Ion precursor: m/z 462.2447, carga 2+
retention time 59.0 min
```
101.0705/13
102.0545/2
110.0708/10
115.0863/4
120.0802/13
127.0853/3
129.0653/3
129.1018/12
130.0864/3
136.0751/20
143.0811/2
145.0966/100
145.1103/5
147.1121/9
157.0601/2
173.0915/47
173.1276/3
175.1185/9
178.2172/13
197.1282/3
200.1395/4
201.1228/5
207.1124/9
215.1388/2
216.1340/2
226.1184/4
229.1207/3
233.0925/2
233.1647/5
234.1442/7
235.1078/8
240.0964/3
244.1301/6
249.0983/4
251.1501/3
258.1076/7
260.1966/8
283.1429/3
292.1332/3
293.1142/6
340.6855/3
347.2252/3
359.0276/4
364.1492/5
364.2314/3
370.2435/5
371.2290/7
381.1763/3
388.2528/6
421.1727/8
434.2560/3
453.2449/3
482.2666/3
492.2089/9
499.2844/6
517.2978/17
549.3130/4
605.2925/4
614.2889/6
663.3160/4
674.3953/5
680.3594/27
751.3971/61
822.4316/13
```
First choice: TAAYEQLK, almost certain
Precursor mass error: -1.2 ppm; Explained intensity: 75%; Bond coverage: 7 of 7; Source protein: Phosphatidylinositol-3-phosphatase SAC1 (SACM1L, Q9NTJ5); Protein's organism: Homo sapiens; Measured neutral mass: 922.475 Da; Specificity: one end was not made by the enzyme; Order taken from the database: none
Ion assignments: 147.1121 y1, 260.1966 y2, 388.2528 y3, 517.2978 y4, 680.3594 y5, 340.6855 y5++, 751.3971 y6, 822.4316 y7, 173.0915 b2, 244.1301 b3, 129.1018 y1-H2O, 130.0864 y1-NH3, 370.2435 y3-H2O, 371.2290 y3-NH3, 499.2844 y4-H2O, 226.1184 b3-H2O, 145.0966 a2, 216.1340 a3, 453.2449 parent-H2O++, 115.0863 internal AA-CO, 143.0811 internal AA, 207.1124 internal AY-CO, 235.1078 internal AY, 240.0964 internal EQ-H2O, 258.1076 internal EQ, 293.1142 internal YE, 364.1492 internal AYE, 421.1727 internal YEQ, 492.2089 internal AYEQ, 101.0705 immonium Q, 102.0545 immonium E, 136.0751 immonium Y

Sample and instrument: The sample originates from Homo sapiens. Experimental condition: material: retinal pigment epithelium, organelle-enriched fraction; clinical group: no AMD (Minnesota Grading System stage 1). Digestion of the proteins employed trypsin. Which instrument? Orbitrap Fusion Lumos.